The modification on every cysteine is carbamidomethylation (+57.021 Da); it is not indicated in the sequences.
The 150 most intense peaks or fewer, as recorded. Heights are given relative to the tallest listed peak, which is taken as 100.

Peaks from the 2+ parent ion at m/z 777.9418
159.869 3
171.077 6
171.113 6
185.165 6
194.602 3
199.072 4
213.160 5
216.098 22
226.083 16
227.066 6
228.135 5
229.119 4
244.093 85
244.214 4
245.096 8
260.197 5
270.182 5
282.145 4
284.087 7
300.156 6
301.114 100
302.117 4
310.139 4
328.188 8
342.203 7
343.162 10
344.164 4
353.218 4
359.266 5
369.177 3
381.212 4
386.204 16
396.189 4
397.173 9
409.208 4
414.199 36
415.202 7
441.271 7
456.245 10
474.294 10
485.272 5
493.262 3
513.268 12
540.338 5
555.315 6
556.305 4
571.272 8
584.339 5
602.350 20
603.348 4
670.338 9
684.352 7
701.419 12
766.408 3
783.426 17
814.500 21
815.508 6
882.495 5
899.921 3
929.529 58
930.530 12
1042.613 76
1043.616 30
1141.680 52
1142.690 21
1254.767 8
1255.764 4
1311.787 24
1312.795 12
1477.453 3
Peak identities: y2 +IK = 260.20, y3 +V = 359.27, y4 +D = 474.29, y5 +Q = 602.35, y6 +V = 701.42, y7 +L = 814.50, y8 +D = 929.53, y9 +L = 1042.61, y10 +V = 1141.68, y11 +L = 1254.77, y12 +G = 1311.79, b2 +NE = 244.09, b3 +G = 301.11, b4 +L = 414.20, b5 +V = 513.27, y5-H2O = 584.34, b2-H2O = 226.08, b2-NH3 = 227.07, b3-NH3 = 284.09, b4-H2O = 396.19, b4-NH3 = 397.17, a2 = 216.10, a4 = 386.20, a5 = 485.27, GL internal = 171.11, LV-CO internal = 185.17, LV internal = 213.16, VQ internal = 228.14, LD internal = 229.12, GLV internal = 270.18, EGL-H2O internal = 282.15, EGL internal = 300.16, VLD internal = 328.19, LDL internal = 342.20, VQD internal = 343.16, LVLD internal = 441.27, DLVQ internal = 456.25, b2 M+1 = 245.10, b3 M+1 = 302.12, VQD internal M+1 = 344.16, b4 M+1 = 415.20, y5 M+1 = 603.35, y7 M+1 = 815.51, y8 M+1 = 930.53, y9 M+1 = 1043.62, y10 M+1 = 1142.69, y11 M+1 = 1255.76, y12 M+1 = 1312.80
Putative peptide: NEGLVLDLVQDVIK (0.99)
Mods: none
Calculated monoisotopic mass: 1553.8665 Da
Precursor error: +1.7 ppm
Backbone bonds with an ion: 11 of 13
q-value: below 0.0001
Protein match: Deoxyhypusine synthase, putative (EHI_006030, C4M2N7)
Taxon: Entamoeba histolytica
Precursor neutral mass: 1553.869 Da

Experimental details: The sample originates from Entamoeba histolytica HM-1:IMSS. Sample details: strain: HM-1:IMSS; material: trophozoites; genotype: HA-EhRacM overexpression; treatment: DSP crosslinking; medium: BIS medium; extract: anti-HA co-immunoprecipitation eluate. Enzyme used for proteolysis: trypsin. Mass spectrometer used: Orbitrap Fusion Lumos.